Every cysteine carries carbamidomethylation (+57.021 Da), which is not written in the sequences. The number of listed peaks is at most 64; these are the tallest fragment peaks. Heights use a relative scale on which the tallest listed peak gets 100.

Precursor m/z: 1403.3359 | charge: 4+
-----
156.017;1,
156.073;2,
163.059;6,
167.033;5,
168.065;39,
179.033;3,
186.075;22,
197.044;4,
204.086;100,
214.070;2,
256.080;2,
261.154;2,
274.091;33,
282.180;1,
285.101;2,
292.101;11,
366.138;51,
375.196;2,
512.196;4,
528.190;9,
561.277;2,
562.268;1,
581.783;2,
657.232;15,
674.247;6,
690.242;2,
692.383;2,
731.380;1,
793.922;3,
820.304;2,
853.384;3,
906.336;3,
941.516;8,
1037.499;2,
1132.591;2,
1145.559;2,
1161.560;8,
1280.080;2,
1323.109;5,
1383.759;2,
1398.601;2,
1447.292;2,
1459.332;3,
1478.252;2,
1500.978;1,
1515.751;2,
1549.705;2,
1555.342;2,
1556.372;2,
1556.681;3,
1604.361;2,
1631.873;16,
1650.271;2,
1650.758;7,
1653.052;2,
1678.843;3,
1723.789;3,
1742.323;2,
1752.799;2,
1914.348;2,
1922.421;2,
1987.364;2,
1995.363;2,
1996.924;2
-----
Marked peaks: none made
Top candidate: no peptide assigned
Measured neutral mass: 5609.314 Da

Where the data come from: Protein digestion was performed with trypsin. Peptides were fragmented with HCD.